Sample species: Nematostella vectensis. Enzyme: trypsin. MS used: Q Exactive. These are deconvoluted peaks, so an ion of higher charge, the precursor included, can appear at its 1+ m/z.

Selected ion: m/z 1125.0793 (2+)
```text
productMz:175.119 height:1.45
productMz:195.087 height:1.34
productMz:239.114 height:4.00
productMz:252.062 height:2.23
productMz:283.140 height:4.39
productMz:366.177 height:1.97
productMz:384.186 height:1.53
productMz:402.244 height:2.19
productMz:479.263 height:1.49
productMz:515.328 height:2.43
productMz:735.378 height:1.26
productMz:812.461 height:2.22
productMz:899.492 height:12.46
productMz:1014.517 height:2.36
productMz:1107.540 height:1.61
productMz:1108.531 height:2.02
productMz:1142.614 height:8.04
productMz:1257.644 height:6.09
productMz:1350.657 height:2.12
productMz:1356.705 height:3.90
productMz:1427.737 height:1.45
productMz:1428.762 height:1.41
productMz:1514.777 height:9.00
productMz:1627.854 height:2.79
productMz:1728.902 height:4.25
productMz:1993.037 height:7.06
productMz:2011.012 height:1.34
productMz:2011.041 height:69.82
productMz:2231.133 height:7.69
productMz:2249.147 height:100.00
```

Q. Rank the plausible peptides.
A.
* THPGQTISAVDKDSPAEIGGLR - secure, 99%

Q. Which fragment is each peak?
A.
175.12 → y1
239.11 → b2
283.14 → int. PGQ
384.19 → int. PGQT
402.24 → y4
515.33 → y5
735.38 → b7
812.46 → y8
899.49 → y9
1014.52 → y10
1107.54 → b11
1142.61 → y11
1257.64 → y12
1350.66 → b13
1356.71 → y13
1427.74 → y14
1514.78 → y15
1627.85 → y16
1728.90 → y17
1993.04 → y20-H2O
2011.04 → y20
2249.15 → precursor

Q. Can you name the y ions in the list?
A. y1, y4, y5, y8, y9, y10, y11, y12, y13, y14, y15, y16, y17 and y20.

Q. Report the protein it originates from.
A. PDZ domain-containing protein (NEMVEDRAFT_v1g29735, A7S1S4), residues 17 to 38.

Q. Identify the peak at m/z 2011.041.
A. m/z 2011.041 is labelled y20, which refers to the last 20 residues (PGQTISAVDKDSPAEIGGLR), charge 1+.